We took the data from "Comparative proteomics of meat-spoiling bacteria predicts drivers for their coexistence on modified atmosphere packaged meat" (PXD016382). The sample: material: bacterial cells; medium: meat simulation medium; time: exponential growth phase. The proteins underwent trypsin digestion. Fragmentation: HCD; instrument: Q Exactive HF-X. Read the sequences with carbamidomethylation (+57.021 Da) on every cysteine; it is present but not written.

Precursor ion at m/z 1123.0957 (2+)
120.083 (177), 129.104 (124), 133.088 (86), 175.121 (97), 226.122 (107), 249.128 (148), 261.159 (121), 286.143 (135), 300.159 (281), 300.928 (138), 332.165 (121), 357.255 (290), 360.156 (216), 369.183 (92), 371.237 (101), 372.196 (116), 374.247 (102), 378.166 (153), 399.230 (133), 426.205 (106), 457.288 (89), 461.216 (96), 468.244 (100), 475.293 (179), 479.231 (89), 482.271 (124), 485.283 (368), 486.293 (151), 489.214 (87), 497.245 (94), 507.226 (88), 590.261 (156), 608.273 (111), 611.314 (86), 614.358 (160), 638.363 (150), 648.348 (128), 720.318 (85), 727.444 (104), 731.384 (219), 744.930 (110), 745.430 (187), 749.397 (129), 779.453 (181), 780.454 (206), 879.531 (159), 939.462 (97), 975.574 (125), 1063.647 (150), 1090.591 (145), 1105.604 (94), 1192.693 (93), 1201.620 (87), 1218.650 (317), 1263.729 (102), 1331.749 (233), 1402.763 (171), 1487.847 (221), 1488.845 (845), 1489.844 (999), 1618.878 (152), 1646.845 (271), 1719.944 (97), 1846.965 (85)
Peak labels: 357.255 (y3) | 486.293 (y4) | 614.358 (y5) | 727.444 (y6) | 1090.591 (y9) | 1218.650 (y10) | 1402.763 (y12) | 1646.845 (y14) | 1846.965 (y16) | 300.159 (b3) | 399.230 (b4) | 129.104 (y1-H2O) | 1201.620 (y10-NH3) | 286.143 (internal-GEV) | 120.083 (Imm-F)
Candidates, best first:
1) IGEVSIDEAIQDTFIQEPLK (99%)
Monoisotopic mass: 2244.1525 Da; Precursor error: +10.8 ppm; Share of listed intensity explained: 24%; Bonds covered: 10 of 19; Protein match: SNF2 helicase associated domain-containing protein (RAK27_05720, A0AAW9JRB4); Observed mass: 2244.177 Da